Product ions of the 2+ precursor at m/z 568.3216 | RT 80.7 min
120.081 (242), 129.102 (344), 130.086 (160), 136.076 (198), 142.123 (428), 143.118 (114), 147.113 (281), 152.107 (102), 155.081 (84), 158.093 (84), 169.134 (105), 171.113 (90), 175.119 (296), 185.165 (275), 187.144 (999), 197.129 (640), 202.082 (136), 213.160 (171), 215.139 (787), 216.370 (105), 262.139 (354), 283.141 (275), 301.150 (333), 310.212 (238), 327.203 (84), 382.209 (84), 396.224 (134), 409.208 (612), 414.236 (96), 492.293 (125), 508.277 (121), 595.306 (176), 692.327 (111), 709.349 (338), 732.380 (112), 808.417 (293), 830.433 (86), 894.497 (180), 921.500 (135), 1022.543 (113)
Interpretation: ITLVNSVFDK
How sure: 99%
Not ruled out: none
Mods: none
Formula: C52H86N12O16
Theoretical neutral mass: 1134.6285 Da
Error: +0.2 ppm
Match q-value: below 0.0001
Taxon: Proteus mirabilis
Precursor neutral mass: 1134.629 Da
Stretches of unproven order: none
Matched peaks:
- 187.14: a2
- 215.14: b2
- 197.13: b2-H2O
- 409.21: y3
- 262.14: y2
- 129.10: y1-H2O
- 709.35: y6
- 301.15: int. VNS
- 808.42: y7
- 147.11: y1
- 283.14: int. VNS-H2O
- 185.17: int. LV-CO
- 120.08: immonium F
- 310.21: b3-H2O
- 595.31: y5
- 213.16: int. LV
- 130.09: y1-NH3
- 202.08: int. NS
- 921.50: y8
- 508.28: y4
- 1022.54: y9
- 692.33: y6-NH3
- 414.24: int. LVNS
- 327.20: int. LVN

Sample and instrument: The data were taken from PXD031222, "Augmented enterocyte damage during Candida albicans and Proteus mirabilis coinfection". Organisms in this study: Candida albicans and Proteus mirabilis HI4320. The study asks why coinfection of enterocytes with Candida albicans and Proteus mirabilis causes more host cell damage than either microbe alone. For proteomics, P. mirabilis was grown in plain cell culture medium (KBM) or in Candida-conditioned KBM (CCM) for 5 h. Bacterial pellets (proteome) and supernatants (secretome) were analysed to compare hemolysin HpmA abundance. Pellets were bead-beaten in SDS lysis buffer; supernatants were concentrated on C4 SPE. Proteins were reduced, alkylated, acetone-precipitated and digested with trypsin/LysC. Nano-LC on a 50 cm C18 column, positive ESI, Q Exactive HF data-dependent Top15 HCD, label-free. Sample details: strain: HI4320; medium: KBM cell culture medium; treatment: none (unconditioned medium); time: 5 h. Protein digestion was performed with trypsin. The measurements were made on Q Exactive HF.